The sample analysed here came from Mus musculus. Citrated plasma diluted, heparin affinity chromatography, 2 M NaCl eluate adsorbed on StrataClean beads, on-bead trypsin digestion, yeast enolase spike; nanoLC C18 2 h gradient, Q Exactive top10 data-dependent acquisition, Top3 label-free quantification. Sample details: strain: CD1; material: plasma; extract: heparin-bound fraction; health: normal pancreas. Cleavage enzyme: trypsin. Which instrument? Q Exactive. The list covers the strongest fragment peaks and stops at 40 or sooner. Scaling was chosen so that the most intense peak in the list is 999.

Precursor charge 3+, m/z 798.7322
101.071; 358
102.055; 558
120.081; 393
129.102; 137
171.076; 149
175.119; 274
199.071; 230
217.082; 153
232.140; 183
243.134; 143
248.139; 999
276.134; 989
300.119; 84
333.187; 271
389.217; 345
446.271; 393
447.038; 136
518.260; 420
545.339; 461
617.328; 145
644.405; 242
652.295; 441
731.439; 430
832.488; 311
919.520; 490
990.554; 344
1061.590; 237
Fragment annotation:
175.12	y1
232.14	y2
333.19	y3
446.27	y4
545.34	y5
644.41	y6
731.44	y7
832.49	y8
919.52	y9
990.55	y10
1061.59	y11
276.13	b2
389.22	b3
518.26	b4
617.33	b5
101.07	a1
248.14	a2
199.07	internal SE-H2O
217.08	internal SE
243.13	internal LE
102.06	immonium E
120.08	immonium F
Best candidate: (cam)-AFLEVNEEGSEAAASTSVVITGR [70%]